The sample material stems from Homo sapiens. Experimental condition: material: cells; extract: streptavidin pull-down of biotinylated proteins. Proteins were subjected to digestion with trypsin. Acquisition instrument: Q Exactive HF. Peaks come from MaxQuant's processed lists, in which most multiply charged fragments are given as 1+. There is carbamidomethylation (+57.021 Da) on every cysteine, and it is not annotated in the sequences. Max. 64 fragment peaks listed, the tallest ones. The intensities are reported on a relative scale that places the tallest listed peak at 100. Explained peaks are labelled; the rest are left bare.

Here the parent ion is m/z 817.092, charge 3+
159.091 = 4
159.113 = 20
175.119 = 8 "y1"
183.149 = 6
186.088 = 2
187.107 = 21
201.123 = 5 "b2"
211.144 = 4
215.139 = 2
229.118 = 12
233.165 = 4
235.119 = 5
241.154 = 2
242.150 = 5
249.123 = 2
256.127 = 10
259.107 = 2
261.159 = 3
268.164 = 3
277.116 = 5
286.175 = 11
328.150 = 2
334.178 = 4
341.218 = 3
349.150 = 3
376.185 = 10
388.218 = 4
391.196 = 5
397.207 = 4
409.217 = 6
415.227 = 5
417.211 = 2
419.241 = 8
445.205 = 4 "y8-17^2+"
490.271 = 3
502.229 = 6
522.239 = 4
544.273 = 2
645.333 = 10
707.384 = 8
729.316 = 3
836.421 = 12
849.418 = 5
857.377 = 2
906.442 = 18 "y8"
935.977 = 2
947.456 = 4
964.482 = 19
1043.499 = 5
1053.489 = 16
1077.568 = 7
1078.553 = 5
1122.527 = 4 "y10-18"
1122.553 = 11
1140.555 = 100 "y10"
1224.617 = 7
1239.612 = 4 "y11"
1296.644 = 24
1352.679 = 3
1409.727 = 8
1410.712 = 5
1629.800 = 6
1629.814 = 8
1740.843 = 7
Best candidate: SLIGSPGRTFPPVHPLDVM(ox)ADAR
How sure: very low
Could also be: SLIGSPGRTFPPVPHLDVM(ox)ADAR - very low
Two adjacent residues could be the other way round.
Measured neutral mass: 2448.254 Da